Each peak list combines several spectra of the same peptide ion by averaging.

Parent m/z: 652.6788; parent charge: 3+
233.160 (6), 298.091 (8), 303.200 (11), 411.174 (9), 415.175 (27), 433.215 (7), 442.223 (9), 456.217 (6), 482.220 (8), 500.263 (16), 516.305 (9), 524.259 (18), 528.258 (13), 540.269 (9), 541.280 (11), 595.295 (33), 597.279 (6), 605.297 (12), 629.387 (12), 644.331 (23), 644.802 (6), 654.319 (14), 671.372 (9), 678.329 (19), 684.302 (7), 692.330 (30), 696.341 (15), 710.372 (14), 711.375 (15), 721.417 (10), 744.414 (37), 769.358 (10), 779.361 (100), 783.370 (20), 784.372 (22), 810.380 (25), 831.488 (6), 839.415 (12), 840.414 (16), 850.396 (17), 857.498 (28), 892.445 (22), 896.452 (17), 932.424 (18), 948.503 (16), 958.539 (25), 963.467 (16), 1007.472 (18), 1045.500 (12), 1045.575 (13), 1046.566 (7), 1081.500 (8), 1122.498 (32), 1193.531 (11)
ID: HC(+57.02)ILATNTSTIDLNVVGK - confident
Elemental formula: C83H142N24O28S | Theoretical neutral mass: 1955.0146 Da | Intensity explained: 35%
Peak identities: b2 at 298.09, y3 at 303.20, b3 at 411.17, internal DLNV at 442.22, b8²⁺ at 456.22, y5 at 516.31, b4 at 524.26, b5 at 595.30, y6 at 629.39, b6-H2O at 678.33, b6 at 696.34, y7 at 744.41, b14-NH3²⁺ at 769.36, b7 at 810.38, y8 at 857.50, b17-H2O²⁺ at 896.45, y9 at 958.54, y10 at 1045.58, y10 iso1 at 1046.57, b10-H2O at 1081.50

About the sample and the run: Origin (species): Zea mays. Dissociation method: CID.